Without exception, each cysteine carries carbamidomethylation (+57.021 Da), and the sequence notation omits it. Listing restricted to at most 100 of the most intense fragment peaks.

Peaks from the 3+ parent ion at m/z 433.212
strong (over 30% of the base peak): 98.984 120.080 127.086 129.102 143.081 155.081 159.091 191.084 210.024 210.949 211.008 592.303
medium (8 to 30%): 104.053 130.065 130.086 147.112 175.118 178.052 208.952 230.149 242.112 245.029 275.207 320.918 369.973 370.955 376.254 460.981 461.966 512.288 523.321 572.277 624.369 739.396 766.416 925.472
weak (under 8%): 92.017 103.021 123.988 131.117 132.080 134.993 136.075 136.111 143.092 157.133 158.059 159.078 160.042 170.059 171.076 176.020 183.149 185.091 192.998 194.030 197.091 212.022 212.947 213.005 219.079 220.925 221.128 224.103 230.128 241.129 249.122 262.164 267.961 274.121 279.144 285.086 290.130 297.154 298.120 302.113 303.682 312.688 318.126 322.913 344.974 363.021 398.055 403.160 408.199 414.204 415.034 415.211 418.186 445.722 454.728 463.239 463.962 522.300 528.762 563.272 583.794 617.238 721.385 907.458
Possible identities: {"GPSMWDTFTKK": "99%"}
Calculated mass: 1296.6173 Da | Matched intensity: 37% | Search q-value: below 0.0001 | Observed mass: 1296.614 Da
Annotation:
y1: 147.112
y2: 275.207
y3: 376.254
y4: 523.321
y4^2+: 262.164
y5: 624.369
y5^2+: 312.688
y6: 739.396
y7: 925.472
y7^2+: 463.239
y8^2+: 528.762
y9^2+: 572.277
y10^3+: 414.204
b2: 155.081
b3: 242.112
y1-H2O: 129.102
y1-NH3: 130.086
y5-H2O^2+: 303.682
y6-H2O: 721.385
y7-H2O: 907.458
y7-NH3^2+: 454.728
y9-H2O^2+: 563.272
b3-H2O: 224.103
a2: 127.086
internal WDT: 403.160
internal PSMWD: 617.238
immonium M: 104.053
immonium F: 120.080
immonium W: 159.091

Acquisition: The sample originates from Arabidopsis thaliana. Digestion protease: trypsin.